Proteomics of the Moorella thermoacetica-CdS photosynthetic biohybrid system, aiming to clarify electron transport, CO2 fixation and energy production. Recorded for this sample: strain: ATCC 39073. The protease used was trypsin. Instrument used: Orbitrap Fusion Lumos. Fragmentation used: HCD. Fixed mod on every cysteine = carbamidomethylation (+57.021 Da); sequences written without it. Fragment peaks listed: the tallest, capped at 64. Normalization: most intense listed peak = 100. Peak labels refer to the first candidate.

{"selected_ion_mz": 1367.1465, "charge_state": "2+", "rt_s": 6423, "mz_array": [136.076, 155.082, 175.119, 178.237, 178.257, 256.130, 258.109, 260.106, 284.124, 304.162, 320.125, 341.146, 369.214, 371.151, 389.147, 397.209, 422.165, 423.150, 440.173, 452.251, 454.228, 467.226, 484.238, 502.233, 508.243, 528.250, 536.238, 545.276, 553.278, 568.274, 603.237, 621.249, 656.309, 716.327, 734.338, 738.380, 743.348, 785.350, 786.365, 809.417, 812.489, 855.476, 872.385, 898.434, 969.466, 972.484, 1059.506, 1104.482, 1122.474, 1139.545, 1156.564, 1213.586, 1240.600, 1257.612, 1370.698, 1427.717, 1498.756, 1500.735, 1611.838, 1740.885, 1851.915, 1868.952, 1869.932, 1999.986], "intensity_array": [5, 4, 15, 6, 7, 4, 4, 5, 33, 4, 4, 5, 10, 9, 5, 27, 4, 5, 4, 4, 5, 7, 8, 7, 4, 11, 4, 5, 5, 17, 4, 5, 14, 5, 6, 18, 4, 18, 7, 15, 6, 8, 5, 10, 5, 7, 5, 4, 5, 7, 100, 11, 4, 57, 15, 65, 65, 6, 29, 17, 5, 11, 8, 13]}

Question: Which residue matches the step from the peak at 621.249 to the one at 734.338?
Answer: The gap comes to 113.089. The residue that fits is leucine or isoleucine (L/I), residue mass 113.084.

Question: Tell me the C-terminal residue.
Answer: Arginine (R)

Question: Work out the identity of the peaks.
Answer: {"175.119": "y1 +R", "304.162": "y2 +E", "467.226": "y3 +Y", "568.274": "y4 +T", "738.380": "y6 +GI", "809.417": "y7 +A", "972.484": "y8 +Y", "1059.506": "y9 +S", "1156.564": "y10 +P", "1257.612": "y11 +T", "1370.698": "y12 +L", "1427.717": "y13 +G", "1498.756": "y14 +A", "1611.838": "y15 +I", "1740.885": "y16 +E", "1868.952": "y17 +Q", "1999.986": "y18 +M", "621.249": "b6", "734.338": "b7 +I", "1122.474": "b10 +MQE", "1139.545": "y10-NH3", "1851.915": "y17-NH3", "320.125": "b3-H2O", "603.237": "b6-H2O", "716.327": "b7-H2O", "155.082": "internal-PG", "258.109": "internal-QE", "260.106": "internal-MQ", "284.124": "internal-PGE", "369.214": "internal-GLTP", "389.147": "internal-MQE", "397.209": "internal-PGEI", "502.233": "internal-EIMQ", "528.250": "internal-PGEIM", "656.309": "internal-PGEIMQ", "136.076": "immonium Y"}

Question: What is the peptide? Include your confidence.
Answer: YSSPGEIMQEIAGLTPSYAGITYER
Confidence: 90%
Other candidates: none in contention

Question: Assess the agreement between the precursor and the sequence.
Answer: Referenced to the computed m/z of 1367.1575, the error is -8.0 ppm.